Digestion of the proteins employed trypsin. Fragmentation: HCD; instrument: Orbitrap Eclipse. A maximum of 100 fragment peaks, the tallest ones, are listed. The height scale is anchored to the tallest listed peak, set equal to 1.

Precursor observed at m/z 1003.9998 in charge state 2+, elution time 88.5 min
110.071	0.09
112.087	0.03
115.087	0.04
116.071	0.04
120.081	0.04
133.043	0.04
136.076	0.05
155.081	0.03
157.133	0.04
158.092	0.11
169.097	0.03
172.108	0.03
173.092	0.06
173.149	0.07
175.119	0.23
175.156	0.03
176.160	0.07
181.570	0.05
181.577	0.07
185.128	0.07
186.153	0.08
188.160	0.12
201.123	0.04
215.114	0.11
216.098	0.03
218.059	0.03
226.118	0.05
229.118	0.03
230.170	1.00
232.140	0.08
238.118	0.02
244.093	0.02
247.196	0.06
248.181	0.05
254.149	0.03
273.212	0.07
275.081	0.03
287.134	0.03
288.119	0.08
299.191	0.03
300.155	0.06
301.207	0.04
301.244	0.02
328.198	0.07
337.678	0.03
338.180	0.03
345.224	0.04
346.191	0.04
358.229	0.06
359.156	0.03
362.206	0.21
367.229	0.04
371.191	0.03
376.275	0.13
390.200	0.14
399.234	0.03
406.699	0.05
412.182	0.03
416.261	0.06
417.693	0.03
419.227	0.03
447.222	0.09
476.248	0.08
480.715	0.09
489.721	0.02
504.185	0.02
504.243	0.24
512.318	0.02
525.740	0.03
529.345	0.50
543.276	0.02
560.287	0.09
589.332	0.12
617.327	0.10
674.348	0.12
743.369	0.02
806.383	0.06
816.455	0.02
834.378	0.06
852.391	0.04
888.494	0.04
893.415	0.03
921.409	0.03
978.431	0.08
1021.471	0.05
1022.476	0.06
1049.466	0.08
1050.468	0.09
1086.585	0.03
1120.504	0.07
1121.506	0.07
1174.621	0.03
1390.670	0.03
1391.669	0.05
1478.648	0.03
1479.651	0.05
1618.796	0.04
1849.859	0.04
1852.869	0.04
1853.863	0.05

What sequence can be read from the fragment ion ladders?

The precursor ion at m/z 1003.9998 carries charge 2+, so its neutral mass is 2005.985 Da.

y ions read from the C-terminal end; the starting point is water plus a proton (19.018):
y1 175.119: +156.101 = R
y2 232.140: +57.021 = G
y3 345.224: +113.084 = L/I
y4 416.261: +71.037 = A
y5 529.345: +113.084 = L/I
y? 816.455: +287.110 = possibly T + W (order not shown)
y? 1086.585: +270.130 = possibly N + R (order not shown)
y? 1390.670: +304.085 = an unread stretch
Delta mass, final y ion to intact peptide (MH+): 616.32 = an unread stretch

The b series is read from the N-terminus and starts from a proton (1.007):
b1 390.200: +389.193 = C(+57.02) with the terminal +229.16
b2 447.222: +57.022 = G
b3 504.243: +57.021 = G
b4 617.327: +113.084 = L/I
b5 674.348: +57.021 = G
b6 834.378: +160.030 = C(+57.02)
b7 921.409: +87.031 = S
b8 978.431: +57.022 = G
b9 1049.466: +71.035 = A
b10 1120.504: +71.038 = A
b? 1478.648: +358.144 = an unread stretch

Given the precursor mass, the b ion at 1120.504 and the y ion at 816.455 break bonds that are 71.04 apart: A

So far the sequence reads (tmt)-C(cam)GGLGC(cam)SGAAA[gap 287.110]LALGR, with masses in place of the unread parts. Leu and Ile weigh the same, so both are written L.

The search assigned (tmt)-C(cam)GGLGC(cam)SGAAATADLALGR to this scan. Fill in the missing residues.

TAD accounts for the 287.110 gap (calc. 287.112).
The whole peptide comes to 2005.988 Da, against 2005.985 measured.

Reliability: 99%
Peak labels:
112.087	Imm-R-NH3
133.043	Imm-C(cam)
158.092	y1-NH3
175.119	y1
215.114	y2-NH3
216.098	internal SGA
230.170	intact tag
232.140	y2
287.134	internal SGAA
288.119	internal TAD
300.155	internal ADL
328.198	y3-NH3
345.224	y3
359.156	internal ATAD
362.206	a1
371.191	internal ADLA
390.200	b1
399.234	y4-NH3
416.261	y4
419.227	a2
447.222	b2
476.248	a3
504.243	b3
512.318	y5-NH3
529.345	y5
589.332	a4
617.327	b4
674.348	b5
743.369	y16-H2O++
806.383	a6
816.455	y8
834.378	b6
893.415	a7
921.409	b7
978.431	b8
1021.471	a9
1022.476	a9 isotope
1049.466	b9
1050.468	b9 isotope
1086.585	y12
1120.504	b10
1121.506	b10 isotope
1390.670	y15
1391.669	y15 isotope
1478.648	b14